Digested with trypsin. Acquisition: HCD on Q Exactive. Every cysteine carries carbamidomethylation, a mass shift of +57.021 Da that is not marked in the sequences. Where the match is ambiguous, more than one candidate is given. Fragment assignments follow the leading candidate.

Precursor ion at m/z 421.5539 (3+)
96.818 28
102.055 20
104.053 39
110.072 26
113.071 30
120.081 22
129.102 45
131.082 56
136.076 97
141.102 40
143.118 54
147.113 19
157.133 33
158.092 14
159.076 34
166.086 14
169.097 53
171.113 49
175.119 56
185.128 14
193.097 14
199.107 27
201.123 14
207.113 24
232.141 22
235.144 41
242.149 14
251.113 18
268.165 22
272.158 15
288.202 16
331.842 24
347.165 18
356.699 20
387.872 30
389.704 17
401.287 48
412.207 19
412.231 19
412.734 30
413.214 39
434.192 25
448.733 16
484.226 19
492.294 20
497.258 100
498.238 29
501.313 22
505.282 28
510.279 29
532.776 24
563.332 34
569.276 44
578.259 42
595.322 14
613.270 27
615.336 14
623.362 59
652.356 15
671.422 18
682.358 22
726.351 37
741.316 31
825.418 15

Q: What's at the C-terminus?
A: Arginine, written R.

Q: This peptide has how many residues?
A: The peptide is 12 residues long.

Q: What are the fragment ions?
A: 175.119: y1 +R | 232.141: y2 +G | 347.165: y3 +D | 484.226: y4 +H | 613.270: y5 +E | 726.351: y6 +L | 825.418: y7 +V | 413.214: y7^2 | 448.733: y8^2 +A | 497.258: y9^2 +P | 331.842: y9^3 | 532.776: y10^2 +A | 387.872: y11^3 +P | 199.107: b2 +TP | 158.092: y1-17 | 171.113: a2 | 242.149: a3 | 268.165: internal PAV | 102.055: imm. E | 110.072: imm. H

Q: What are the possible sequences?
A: TPAPAVLEHDGR (high)